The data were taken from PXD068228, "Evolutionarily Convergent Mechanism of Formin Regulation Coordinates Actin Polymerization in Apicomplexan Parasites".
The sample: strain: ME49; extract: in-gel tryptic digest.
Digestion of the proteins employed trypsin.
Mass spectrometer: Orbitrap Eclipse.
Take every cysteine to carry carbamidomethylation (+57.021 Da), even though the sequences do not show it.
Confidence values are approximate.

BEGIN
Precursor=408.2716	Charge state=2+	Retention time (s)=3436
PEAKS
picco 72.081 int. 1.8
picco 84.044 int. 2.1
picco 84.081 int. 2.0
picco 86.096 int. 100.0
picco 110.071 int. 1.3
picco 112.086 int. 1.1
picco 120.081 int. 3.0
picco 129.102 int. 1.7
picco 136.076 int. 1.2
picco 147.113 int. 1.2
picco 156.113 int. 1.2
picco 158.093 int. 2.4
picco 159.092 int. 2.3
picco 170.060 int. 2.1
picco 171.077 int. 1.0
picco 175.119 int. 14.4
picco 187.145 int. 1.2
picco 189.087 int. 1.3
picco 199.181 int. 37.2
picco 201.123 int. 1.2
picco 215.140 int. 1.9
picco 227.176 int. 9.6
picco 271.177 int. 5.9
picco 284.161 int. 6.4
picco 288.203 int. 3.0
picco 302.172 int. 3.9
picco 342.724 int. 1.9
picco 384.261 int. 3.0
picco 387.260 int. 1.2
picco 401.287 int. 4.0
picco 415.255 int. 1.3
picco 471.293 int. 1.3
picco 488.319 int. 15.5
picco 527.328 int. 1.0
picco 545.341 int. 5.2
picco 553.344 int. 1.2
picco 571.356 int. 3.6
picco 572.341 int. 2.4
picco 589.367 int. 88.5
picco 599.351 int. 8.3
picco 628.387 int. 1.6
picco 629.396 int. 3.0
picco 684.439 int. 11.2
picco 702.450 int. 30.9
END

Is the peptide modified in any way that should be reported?
No, nothing to report.

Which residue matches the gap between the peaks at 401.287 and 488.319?
Peak-to-peak difference 87.032; matches serine (S), residue mass 87.032.

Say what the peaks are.
y1 +R	175.119
y2 +L	288.203
y3 +L	401.287
y4 +S	488.319
y5 +T	589.367
y6 +L	702.450
b2 +IL	227.176
b4 +TS	415.255
y1-NH3	158.093
y2-NH3	271.177
y3-NH3	384.261
y4-NH3	471.293
y5-H2O	571.356
y5-NH3	572.341
y6-H2O	684.439
y6-H2O^2+	342.724
a2	199.181
a4	387.260
int TS-H2O	171.077
int LT-CO	187.145
int TS	189.087
int SL	201.123
int LT	215.140
int LTS-H2O	284.161
int LTS	302.172
Imm-L/I	86.096
Imm-R-NH3	112.086

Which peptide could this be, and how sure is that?
ILTSLLR
Confidence: high
Competing matches: none

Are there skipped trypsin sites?
There are none.

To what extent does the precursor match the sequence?
The theoretical m/z is 408.2711, which gives an error of +1.2 ppm.